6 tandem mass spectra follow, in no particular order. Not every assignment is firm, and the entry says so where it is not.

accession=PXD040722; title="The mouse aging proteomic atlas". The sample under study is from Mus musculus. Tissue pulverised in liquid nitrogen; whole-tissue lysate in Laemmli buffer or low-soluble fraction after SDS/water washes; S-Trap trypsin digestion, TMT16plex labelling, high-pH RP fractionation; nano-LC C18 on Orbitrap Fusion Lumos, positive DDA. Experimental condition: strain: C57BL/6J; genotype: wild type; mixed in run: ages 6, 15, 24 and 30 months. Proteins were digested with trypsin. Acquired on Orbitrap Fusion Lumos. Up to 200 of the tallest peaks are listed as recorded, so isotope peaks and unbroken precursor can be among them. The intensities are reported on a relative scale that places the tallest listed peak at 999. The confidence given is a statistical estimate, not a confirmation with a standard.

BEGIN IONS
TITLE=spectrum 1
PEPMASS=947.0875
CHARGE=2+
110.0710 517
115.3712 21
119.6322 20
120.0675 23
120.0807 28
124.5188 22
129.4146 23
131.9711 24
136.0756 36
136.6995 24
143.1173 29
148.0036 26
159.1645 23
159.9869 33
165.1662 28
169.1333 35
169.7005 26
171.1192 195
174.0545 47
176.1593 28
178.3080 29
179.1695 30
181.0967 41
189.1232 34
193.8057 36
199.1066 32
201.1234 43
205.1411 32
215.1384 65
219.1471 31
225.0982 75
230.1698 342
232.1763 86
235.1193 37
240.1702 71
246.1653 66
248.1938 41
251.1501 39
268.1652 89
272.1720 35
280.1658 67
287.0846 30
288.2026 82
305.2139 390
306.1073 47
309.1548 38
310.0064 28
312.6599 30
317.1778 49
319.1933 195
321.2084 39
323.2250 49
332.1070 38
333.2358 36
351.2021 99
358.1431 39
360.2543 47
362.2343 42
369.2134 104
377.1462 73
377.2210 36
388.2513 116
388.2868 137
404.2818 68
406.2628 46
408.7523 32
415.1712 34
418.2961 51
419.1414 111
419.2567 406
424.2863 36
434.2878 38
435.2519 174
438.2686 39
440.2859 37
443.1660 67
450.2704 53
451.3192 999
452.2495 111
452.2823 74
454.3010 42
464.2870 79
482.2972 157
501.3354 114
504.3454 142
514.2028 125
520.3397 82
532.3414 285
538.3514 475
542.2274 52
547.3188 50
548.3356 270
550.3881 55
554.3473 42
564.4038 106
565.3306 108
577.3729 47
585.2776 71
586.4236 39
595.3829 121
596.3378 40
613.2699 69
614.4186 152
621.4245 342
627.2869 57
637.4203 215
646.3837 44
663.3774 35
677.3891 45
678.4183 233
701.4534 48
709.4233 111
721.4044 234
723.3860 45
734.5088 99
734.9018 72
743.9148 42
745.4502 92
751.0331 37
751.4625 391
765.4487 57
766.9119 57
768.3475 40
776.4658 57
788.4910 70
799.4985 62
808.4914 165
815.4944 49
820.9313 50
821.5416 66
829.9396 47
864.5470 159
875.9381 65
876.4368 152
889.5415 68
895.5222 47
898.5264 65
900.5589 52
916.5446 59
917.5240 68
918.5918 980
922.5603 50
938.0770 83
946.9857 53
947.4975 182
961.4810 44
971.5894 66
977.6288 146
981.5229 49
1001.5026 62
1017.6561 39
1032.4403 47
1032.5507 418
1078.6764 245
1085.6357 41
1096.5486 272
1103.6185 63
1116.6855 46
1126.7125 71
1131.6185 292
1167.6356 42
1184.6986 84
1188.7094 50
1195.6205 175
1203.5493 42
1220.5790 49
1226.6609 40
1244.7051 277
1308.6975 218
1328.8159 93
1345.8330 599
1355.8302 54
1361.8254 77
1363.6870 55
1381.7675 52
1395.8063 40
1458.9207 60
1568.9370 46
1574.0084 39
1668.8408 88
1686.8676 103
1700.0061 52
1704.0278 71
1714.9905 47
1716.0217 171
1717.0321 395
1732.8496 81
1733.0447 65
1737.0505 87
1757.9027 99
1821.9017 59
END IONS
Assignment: [TMTpro]-NIP[Oxidation]GITLLNVSK[TMTpro] (0.30)
Annotated peaks: y1 at 451.3192, y2 at 538.3514, y3 at 637.4203, y4 at 751.4625, y5 at 864.5470, y6 at 977.6288, y7 at 1078.6764, y10 at 1361.8254, b1 at 419.2567, b2 at 532.3414, b5 at 815.4944, b6 at 916.5446, b10 at 1355.8302, y2-H2O at 520.3397, b6-H2O at 898.5264, a2 at 504.3454, precursor-H2O^2 at 938.0770, int(LLNV) at 440.2859, intact tag at 305.2139

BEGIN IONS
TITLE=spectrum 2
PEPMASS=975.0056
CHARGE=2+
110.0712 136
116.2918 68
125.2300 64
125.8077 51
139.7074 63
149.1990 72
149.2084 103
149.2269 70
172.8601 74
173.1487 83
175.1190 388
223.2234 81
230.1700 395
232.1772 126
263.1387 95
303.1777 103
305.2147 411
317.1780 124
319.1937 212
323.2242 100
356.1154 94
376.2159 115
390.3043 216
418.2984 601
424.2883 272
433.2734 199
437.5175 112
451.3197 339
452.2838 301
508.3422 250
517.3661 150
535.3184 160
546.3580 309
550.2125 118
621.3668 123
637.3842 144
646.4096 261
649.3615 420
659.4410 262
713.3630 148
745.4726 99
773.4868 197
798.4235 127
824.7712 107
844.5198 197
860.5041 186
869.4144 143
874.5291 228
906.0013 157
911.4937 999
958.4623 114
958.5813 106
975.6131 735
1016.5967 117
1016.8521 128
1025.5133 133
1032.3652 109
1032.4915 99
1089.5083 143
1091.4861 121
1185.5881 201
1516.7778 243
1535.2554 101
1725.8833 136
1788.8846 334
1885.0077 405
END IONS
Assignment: [+304.2071]-IVEVN[+0.9840]GVC[+45.9877]M[+15.9949]EGK[+304.2071] (0.80)
Annotated peaks: y1 at 451.3197, y2 at 508.3422, y3 at 637.3842, y6 at 1032.4915, y7 at 1089.5083, b1 at 418.2984, b2 at 517.3661, b3 at 646.4096, b4 at 745.4726, b5 at 860.5041, b7 at 1016.5967, y5-CH4SO at 869.4144, y7-CH4SO at 1025.5133, a1 at 390.3043, intact tag at 305.2147

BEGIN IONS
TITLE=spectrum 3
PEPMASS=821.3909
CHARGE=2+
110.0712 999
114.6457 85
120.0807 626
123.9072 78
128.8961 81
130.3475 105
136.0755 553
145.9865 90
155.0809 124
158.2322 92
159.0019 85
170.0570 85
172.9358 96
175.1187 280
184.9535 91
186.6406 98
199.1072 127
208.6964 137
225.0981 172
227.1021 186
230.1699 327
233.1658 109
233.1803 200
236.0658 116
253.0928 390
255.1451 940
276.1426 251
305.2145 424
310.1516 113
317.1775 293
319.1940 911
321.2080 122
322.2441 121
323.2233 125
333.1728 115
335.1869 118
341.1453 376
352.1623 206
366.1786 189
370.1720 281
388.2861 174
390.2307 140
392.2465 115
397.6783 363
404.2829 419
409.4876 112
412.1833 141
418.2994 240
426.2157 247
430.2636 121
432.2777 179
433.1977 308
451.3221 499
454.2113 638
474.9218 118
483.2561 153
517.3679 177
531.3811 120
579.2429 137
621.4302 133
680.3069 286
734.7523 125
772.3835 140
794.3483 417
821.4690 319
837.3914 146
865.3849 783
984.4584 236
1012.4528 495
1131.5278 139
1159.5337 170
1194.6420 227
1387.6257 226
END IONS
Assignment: [+304.2071]-C[+45.9877]PENAFFLDHV (0.90)
Annotated peaks: y2 at 255.1451, y3 at 370.1720, y4 at 483.2561, b1 at 454.2113, b3 at 680.3069, b4 at 794.3483, b5 at 865.3849, b6 at 1012.4528, b7 at 1159.5337, b9 at 1387.6257, y3-H2O at 352.1623, a1 at 426.2157, a5 at 837.3914, a6 at 984.4584, a7 at 1131.5278, int(PEN) at 341.1453, int(AFF) at 366.1786, int(PENA) at 412.1833, H immonium at 110.0712, F immonium at 120.0807, intact tag at 305.2145

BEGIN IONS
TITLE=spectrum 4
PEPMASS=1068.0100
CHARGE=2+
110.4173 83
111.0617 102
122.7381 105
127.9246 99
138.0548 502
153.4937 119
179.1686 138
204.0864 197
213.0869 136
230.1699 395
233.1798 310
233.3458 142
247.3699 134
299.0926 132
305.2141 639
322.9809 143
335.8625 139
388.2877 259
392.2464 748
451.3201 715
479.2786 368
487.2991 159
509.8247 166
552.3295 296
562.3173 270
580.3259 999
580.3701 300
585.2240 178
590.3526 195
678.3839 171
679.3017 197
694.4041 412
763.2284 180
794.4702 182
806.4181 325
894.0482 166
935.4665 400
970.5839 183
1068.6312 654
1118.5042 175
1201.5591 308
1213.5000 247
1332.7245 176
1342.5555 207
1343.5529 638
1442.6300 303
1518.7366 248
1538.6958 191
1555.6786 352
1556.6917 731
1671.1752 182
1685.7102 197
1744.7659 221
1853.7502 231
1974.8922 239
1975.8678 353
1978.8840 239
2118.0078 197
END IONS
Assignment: [+304.2071]-SSTPEEC[+45.9877]EEVNEK[+304.2071] (0.90)
Annotated peaks: y1 at 451.3201, y2 at 580.3701, y3 at 694.4041, b1 at 392.2464, b2 at 479.2786, b3 at 580.3259, b5 at 806.4181, b6 at 935.4665, b8 at 1213.5000, b9 at 1342.5555, b11 at 1555.6786, b3-H2O at 562.3173, a3 at 552.3295, int(PEEC[+45.9877]EE) at 763.2284, intact tag at 305.2141

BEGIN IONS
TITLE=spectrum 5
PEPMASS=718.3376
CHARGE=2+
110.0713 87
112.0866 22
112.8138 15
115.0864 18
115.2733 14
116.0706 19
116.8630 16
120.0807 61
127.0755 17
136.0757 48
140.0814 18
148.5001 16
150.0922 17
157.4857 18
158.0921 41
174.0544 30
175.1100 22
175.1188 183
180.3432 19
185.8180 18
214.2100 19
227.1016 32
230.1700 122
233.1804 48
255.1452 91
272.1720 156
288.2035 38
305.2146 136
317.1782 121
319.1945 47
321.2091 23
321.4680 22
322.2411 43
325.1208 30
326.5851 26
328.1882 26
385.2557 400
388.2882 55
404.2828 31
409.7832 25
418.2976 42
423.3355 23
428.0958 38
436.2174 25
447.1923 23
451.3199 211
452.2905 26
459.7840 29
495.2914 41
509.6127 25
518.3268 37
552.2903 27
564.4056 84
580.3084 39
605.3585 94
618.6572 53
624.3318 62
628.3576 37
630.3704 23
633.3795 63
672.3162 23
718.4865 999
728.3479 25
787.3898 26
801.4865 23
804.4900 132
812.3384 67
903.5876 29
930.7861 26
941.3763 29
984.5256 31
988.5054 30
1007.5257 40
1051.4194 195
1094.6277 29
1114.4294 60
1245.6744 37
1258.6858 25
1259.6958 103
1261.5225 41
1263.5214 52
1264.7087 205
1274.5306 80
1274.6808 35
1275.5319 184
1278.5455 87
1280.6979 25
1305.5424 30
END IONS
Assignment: [+304.2071]-W[+3.9949]EYC[+45.9877]DIPR (0.40)
Annotated peaks: y1 at 175.1188, y2 at 272.1720, y3 at 385.2557, y6 at 812.3384, y7 at 941.3763, b1 at 495.2914, b2 at 624.3318, b3 at 787.3898, b5 at 1051.4194, y1-NH3 at 158.0921, y2-NH3 at 255.1452, int(YC[+45.9877]D) at 428.0958, R-NH3 immonium at 112.0866, Y immonium at 136.0757, intact tag at 305.2146

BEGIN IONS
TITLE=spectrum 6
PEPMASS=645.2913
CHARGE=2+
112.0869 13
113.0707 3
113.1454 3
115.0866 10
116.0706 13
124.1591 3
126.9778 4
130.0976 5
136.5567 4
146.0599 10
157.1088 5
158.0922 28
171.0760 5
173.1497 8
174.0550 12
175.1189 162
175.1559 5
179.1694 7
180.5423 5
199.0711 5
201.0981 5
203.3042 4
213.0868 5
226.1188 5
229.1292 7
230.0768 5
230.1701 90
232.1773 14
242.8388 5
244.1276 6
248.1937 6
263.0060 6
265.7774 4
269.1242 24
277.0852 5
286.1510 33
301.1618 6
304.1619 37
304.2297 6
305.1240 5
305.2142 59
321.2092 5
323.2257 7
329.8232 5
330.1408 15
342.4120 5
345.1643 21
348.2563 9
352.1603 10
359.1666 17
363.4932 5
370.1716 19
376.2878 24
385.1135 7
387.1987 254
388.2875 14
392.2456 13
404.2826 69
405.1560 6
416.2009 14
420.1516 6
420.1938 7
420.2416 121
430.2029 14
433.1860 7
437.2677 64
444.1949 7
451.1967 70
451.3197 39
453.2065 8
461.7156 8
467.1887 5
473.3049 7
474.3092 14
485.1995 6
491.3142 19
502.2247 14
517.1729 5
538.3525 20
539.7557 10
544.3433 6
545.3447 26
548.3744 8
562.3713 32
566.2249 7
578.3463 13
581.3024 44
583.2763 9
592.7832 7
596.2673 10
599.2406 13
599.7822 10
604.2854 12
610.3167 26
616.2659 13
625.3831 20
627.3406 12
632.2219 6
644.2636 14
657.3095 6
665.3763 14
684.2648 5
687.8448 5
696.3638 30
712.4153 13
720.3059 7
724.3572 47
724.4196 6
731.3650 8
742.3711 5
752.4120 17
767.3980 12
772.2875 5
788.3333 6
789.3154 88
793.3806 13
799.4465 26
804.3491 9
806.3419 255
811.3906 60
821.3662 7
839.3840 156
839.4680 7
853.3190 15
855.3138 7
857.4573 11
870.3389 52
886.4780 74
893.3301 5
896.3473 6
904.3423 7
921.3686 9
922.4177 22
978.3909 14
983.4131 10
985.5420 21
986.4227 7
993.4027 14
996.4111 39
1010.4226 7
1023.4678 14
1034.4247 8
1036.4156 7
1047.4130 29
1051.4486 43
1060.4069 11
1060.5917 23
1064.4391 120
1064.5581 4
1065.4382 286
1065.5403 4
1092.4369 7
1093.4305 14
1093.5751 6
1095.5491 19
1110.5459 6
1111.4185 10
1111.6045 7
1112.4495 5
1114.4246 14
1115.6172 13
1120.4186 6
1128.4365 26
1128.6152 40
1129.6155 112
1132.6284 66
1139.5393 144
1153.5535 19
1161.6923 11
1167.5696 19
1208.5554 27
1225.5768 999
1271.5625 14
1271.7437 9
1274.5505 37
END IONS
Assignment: [TMTpro]-DW[Trp->Kynurenin]NDM[Oxidation]ER (0.90)
Elemental formula: C46[13C]7H81N13[15N]2O20S
Explained intensity: 29%
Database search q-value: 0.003
Annotated peaks: y1 at 175.1189, y2 at 304.1619, y3 at 451.1967, y4 at 566.2249, y6 at 870.3389, b1 at 420.2416, b2 at 610.3167, b3 at 724.3572, b4 at 839.3840, b5 at 986.4227, y1-H2O at 157.1088, y1-NH3 at 158.0922, y2-H2O at 286.1510, y3-CH4SO at 387.1987, y3-H2O at 433.1860, y4-CH4SO at 502.2247, y5-CH4SO at 616.2659, y6-CH4SO at 806.3419, y6-NH3 at 853.3190, b5-CH4SO at 922.4177, a1 at 392.2456, a3 at 696.3638, a4 at 811.3906, R-NH3 immonium at 112.0869, intact tag at 305.2142